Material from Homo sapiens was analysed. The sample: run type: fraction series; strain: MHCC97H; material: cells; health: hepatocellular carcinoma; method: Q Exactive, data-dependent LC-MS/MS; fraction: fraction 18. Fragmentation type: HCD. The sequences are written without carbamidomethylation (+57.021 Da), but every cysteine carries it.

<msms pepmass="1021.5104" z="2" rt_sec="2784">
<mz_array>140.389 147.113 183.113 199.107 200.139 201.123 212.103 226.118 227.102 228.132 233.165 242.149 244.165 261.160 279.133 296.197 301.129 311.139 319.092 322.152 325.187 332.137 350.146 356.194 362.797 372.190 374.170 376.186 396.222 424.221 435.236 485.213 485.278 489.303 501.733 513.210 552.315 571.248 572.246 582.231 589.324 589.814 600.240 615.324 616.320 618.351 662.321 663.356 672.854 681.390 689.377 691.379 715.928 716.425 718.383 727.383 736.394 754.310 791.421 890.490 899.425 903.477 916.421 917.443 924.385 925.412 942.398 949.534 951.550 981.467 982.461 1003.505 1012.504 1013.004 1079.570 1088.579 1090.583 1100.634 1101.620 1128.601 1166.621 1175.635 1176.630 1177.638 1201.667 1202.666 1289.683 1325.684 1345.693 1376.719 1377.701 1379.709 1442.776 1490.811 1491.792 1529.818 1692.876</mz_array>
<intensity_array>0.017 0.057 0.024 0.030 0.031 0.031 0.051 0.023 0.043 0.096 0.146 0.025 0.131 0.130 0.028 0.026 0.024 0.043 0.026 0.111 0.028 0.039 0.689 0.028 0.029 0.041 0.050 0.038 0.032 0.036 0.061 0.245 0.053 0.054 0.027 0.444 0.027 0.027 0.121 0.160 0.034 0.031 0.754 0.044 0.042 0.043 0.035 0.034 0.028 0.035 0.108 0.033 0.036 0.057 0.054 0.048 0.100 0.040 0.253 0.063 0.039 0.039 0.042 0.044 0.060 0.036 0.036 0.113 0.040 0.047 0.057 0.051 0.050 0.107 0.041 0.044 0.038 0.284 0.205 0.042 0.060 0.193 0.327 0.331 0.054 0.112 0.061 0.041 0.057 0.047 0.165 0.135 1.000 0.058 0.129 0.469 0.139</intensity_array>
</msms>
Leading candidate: [Gln->pyro-Glu]-QTHYSPGSTPLVGWLRPY
Confidence in the match: confident, 99%
Theoretical neutral mass: 2041.0058 Da; Mass error: +0.2 ppm; From protein: Snurportin-1 (SNUPN, O95149); Residues: 263-280; Order taken from the database: Q1-H3, P6-G7, P10-L11, G13-L15, P17-Y18
Marked peaks:
- y_2, 279.133
- y_3, 435.236
- y_6, 791.421
- y_7, 890.490
- y_9, 1100.634
- y_10, 1201.667
- y_13, 1442.776
- y_14, 1529.818
- y_15, 1692.876
- b_3, 350.146
- b_4, 513.210
- b_5, 600.240
- b_7, 754.310
- b_9, 942.398
- b_3-H2O, 332.137
- b_5-H2O, 582.231
- b_9-H2O, 924.385
- a_3, 322.152
- a_4, 485.213
- a_5, 572.246
- precursor-H2O²⁺, 1012.504
- precursor-NH3²⁺, 1013.004
- int TP, 199.107
- int HY, 301.129